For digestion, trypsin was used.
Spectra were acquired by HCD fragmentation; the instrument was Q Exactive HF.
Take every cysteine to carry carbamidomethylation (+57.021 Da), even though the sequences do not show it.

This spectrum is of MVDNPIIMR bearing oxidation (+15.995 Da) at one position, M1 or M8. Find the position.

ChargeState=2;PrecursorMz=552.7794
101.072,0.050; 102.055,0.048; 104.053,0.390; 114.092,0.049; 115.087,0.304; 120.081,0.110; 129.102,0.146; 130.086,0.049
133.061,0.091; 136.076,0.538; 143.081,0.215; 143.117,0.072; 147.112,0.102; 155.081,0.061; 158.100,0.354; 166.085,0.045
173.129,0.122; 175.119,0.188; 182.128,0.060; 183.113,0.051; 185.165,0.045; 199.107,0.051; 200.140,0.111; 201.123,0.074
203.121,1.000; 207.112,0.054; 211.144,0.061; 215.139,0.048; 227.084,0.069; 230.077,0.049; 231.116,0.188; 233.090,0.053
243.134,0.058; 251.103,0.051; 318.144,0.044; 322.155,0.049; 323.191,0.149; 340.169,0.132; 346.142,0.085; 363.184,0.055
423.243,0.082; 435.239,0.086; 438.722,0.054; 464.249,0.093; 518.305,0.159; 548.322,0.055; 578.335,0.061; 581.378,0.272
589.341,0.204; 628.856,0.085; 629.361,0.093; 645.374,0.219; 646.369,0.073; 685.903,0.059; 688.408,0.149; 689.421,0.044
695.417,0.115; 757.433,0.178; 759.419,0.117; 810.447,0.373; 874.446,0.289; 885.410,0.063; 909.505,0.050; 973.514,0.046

The observation of b2 at 231.116, y5 at 645.374 and y7 at 874.446 is consistent with M8 and inconsistent with M1. M8 is the site: MVDNPIIM(ox)R.

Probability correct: 0.99
Annotation: 104.053 Imm-M | 175.119 y1 | 203.121 a2 | 231.116 b2 | 322.155 y2 | 323.191 y5++ | 346.142 b3 | 435.239 y3 | 548.322 y4 | 581.378 y5-CH4SO | 645.374 y5 | 695.417 y6-CH4SO | 759.419 y6 | 810.447 y7-CH4SO | 874.446 y7 | 973.514 y8